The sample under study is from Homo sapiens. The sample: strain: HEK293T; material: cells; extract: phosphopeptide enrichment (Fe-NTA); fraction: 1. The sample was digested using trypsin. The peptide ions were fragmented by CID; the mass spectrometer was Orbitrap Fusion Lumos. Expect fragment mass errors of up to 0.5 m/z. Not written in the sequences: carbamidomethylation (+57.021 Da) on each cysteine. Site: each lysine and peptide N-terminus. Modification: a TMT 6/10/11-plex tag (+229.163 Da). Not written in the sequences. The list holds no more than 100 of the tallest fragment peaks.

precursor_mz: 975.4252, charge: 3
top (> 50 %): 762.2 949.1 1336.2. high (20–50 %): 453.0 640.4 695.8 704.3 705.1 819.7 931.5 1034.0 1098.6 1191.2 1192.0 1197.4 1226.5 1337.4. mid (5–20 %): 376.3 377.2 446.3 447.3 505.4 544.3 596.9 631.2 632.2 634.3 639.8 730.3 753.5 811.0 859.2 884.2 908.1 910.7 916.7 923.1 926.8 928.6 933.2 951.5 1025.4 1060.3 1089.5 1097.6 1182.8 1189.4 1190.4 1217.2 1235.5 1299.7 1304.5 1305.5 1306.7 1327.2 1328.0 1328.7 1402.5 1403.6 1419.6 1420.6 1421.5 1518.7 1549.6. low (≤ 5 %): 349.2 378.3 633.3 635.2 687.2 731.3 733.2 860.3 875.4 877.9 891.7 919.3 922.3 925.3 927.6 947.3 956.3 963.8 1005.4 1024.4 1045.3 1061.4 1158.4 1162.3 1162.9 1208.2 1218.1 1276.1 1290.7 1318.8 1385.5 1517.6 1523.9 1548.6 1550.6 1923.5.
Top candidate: FS(+79.97)GEEGEIEDDESGTENREEK
P(correct): 99%
Next best: none close
Elemental formula: C111[13C]8H185N28[15N]2O53P | Monoisotopic mass: 2923.2650 Da | Matched intensity: 30% | Protein match: Thyroid hormone receptor-associated protein 3 (THRAP3, Q9Y2W1) | Residues: 927-947 | Observed mass: 2923.254 Da | Order not fixed by the main ion series: F1-S2, E4-G6, E7-I8, E12-S13, G14-E16, N17-K21
Ion assignments:
453.0,y5++
695.8,y10-H2O++
704.3,y10++
762.2,y11++
819.7,y12++
884.2,y13++
916.7,b6+
1005.4,y15++
1162.9,y18++
1191.2,y19++
1192.0,y8+
1226.5,b20-H3PO4++